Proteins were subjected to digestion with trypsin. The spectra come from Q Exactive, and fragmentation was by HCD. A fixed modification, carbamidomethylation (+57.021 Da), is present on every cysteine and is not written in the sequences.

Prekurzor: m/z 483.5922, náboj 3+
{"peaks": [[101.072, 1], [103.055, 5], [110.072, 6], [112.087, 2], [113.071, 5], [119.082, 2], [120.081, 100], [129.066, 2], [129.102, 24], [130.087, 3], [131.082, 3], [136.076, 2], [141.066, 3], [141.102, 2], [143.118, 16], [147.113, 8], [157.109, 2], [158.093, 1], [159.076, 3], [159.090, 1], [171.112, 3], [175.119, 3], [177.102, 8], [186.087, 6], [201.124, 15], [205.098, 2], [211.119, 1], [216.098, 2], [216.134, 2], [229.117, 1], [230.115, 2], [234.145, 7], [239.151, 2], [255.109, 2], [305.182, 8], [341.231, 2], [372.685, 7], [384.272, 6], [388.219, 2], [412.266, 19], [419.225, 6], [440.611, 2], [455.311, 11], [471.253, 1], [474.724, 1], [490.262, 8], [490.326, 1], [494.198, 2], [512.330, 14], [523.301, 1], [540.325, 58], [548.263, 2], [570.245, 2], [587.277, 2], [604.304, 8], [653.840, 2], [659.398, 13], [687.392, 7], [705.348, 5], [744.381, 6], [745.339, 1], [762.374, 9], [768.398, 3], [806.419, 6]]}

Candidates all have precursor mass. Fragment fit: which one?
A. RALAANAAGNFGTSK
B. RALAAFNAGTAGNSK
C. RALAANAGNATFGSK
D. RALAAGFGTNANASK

The answer is D. The b and y ion matches total 4 for A, 5 for B, 4 for C and 12 for D.

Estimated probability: 99%
Annotation: y1 147.113, y2 234.145, y3 305.182, y4 419.225, y5 490.262, y6 604.304, y7 705.348, y8 762.374, b3 341.231, b4 412.266, b6 540.325, b7 687.392, y1-18 129.102, y1-17 130.087, y2-18 216.134, y6-17 587.277, y8-18^2 372.685, b2-17 211.119, b6-17 523.301, b10-18^2 471.253, a4 384.272, a6 512.330, a7 659.398, internal-AG-28 101.072, internal-AG 129.066, internal-GT-28 131.082, internal-GT-18 141.066, internal-NA-28 158.093, internal-GT 159.076, internal-GF-28 177.102, internal-NA 186.087, internal-GF 205.098, internal-TN 216.098, Imm-R-17 112.087, Imm-F 120.081